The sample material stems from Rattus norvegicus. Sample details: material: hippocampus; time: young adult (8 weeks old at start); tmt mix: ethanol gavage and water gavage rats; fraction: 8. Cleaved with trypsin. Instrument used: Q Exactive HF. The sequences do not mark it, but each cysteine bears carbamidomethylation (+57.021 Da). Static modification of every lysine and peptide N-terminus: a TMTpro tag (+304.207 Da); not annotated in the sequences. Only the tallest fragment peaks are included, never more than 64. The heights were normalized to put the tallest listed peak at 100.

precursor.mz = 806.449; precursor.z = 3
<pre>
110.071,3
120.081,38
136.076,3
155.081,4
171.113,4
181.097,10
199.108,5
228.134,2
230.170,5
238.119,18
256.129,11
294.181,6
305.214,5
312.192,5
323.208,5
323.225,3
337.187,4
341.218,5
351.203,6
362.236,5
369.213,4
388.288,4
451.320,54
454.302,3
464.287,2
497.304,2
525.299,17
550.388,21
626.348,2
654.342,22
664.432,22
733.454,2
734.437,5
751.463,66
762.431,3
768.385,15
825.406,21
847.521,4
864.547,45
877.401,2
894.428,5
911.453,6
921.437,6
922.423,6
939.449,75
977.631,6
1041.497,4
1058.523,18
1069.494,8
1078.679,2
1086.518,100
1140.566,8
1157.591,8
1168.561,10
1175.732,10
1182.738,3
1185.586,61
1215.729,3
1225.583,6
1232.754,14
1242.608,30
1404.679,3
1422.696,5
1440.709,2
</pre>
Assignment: GYENGNFVGPTIISNVK
Certainty: near certain, 99%
Mods: only the fixed ones; Explained intensity: 92%; Cleavages seen: 16 of 16; From protein: Methylmalonate-semialdehyde/malonate-semialdehyde dehydrogenase [acylating], mitochondrial (Aldh6a1, Q02253); Protein positions: 392-408; Measured neutral mass: 2416.325 Da
Annotation: imm F (120.081), imm Y (136.076), int GP (155.081), int PT-CO (171.113), int PT-H2O (181.097), int PT (199.108), int GPT-H2O (238.119), int GPT (256.129), int PTI-H2O (294.181), tag ion (305.214), int PTI (312.192), b1 (362.236), int GPTI (369.213), y1 (451.320), a2 (497.304), b2 (525.299), y2 (550.388), a3 (626.348), b3 (654.342), y3 (664.432), y4-H2O (733.454), y4-NH3 (734.437), y4 (751.463), b4 (768.385), b5 (825.406), y5-NH3 (847.521), y5 (864.547), a6 (911.453), b6-H2O (921.437), b6-NH3 (922.423), b6 (939.449), y6 (977.631), a7 (1058.523), b7-NH3 (1069.494), y7 (1078.679), b7 (1086.518), a8 (1157.591), b8-NH3 (1168.561), y8 (1175.732), b8 (1185.586), y9-NH3 (1215.729), b9-NH3 (1225.583), y9 (1232.754), b9 (1242.608), b11-H2O (1422.696), b11 (1440.709)